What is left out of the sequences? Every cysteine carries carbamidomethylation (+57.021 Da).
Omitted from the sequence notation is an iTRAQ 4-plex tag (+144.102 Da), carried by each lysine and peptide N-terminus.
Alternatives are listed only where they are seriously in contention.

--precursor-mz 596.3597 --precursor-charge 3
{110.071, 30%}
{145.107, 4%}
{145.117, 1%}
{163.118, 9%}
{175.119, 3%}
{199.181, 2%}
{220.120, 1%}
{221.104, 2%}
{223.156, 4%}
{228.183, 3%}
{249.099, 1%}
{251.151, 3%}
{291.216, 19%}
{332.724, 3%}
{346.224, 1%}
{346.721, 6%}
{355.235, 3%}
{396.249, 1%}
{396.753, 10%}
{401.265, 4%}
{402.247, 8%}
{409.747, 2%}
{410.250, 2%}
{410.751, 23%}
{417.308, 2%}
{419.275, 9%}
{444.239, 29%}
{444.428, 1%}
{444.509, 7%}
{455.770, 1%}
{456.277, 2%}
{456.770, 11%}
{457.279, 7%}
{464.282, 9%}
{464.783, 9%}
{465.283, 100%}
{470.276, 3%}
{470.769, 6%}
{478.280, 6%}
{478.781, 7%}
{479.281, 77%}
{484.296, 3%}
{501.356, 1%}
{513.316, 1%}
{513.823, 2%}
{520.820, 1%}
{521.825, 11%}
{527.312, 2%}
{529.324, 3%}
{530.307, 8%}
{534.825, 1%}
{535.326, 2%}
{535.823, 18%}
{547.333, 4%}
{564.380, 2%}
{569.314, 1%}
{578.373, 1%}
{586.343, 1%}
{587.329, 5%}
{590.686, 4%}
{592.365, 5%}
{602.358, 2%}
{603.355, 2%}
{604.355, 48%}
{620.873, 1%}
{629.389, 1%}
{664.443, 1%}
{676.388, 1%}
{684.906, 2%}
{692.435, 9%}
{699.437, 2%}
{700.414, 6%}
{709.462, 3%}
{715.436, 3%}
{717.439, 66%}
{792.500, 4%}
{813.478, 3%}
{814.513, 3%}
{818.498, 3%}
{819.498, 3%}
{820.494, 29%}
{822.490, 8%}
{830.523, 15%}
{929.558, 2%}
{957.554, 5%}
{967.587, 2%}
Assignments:
mz,ion
110.07,imm(H)
145.11,intact tag
223.16,int HI-CO
251.15,int HI
291.22,y1
346.72,b3²⁺
401.27,y2-H2O
402.25,y2-NH3
410.75,b4²⁺
417.31,b1
419.28,y2
470.28,b5-H2O²⁺
470.77,b5-NH3²⁺
479.28,b5²⁺
484.30,y7²⁺
527.31,b6-NH3²⁺
529.32,y3-H2O
530.31,y3-NH3
535.82,b6²⁺
547.33,y3
564.38,b2
586.34,y4-H2O
587.33,y4-NH3
590.69,prec-NH3³⁺
592.37,b7²⁺
604.36,y4
620.87,b8²⁺
664.44,a3
676.39,b9-NH3²⁺
684.91,b9²⁺
692.44,b3
700.41,y5-NH3
717.44,y5
792.50,a4
820.49,b4
830.52,y6
929.56,a5
957.55,b5
967.59,y7
Best hit: KFQQHILGQQK
Est. probability: 99%
Close rivals: none found
Modified residues: only the fixed ones | Molecular formula: C73[13C]9H135N22[15N]3O19 | Calculated mass: 1786.0579 Da | Error: -0.4 ppm | Explained intensity: 61% | Observed mass: 1786.057 Da

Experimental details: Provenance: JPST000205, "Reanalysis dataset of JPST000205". Organism of origin: Homo sapiens. Sample conditions: strain: HCT116; material: cells; health: colorectal cancer; itraq mix: metastatic clone (116, 117) vs non-metastatic parent clone (114, 115). The protein sample was treated with trypsin for digestion. Acquisition was done on LTQ Orbitrap Velos.